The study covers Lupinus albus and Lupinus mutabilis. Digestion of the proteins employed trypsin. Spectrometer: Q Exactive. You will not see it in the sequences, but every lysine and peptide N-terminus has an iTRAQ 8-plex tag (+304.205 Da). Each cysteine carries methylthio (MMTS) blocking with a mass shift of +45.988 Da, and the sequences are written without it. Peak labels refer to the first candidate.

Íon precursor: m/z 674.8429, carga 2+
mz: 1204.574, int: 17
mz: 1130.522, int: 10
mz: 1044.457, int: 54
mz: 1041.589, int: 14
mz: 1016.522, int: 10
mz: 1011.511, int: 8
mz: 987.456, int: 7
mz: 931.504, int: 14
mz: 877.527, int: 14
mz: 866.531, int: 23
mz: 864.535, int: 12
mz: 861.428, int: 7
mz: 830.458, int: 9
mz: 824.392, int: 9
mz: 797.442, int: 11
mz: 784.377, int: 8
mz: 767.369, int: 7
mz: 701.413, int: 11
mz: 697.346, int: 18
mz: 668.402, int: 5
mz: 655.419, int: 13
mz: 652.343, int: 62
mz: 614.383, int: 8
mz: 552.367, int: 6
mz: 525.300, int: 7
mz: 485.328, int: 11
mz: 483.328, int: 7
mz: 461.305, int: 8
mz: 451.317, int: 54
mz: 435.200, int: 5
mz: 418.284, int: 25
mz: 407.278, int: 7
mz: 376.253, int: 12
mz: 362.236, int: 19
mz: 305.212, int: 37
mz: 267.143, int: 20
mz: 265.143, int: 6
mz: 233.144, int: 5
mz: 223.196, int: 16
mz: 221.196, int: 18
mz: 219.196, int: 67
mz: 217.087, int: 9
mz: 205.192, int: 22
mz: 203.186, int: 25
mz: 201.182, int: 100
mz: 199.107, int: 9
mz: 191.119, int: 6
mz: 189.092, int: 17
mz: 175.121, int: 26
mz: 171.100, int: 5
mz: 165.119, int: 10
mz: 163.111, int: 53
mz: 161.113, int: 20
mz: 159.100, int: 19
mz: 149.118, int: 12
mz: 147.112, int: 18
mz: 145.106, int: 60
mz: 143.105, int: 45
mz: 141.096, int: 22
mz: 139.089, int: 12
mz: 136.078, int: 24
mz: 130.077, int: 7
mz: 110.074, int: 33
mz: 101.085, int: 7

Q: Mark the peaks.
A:
m/z 175.12: y_1 +R
m/z 652.34: y_5
m/z 767.37: y_6 +N[Deamidated]
m/z 824.39: y_7 +G
m/z 987.46: y_8 +Y
m/z 362.24: b_1 +G
m/z 525.30: b_2 +Y
m/z 697.35: b_4 +GN[Deamidated]
m/z 784.38: b_5 +S
m/z 1011.51: b_7 +IN
m/z 435.20: y_3-NH3
m/z 136.08: imm(Y)
m/z 305.21: whole tag

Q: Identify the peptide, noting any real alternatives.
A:
  GYGN[Deamidated]SINYR (prob. 0.99)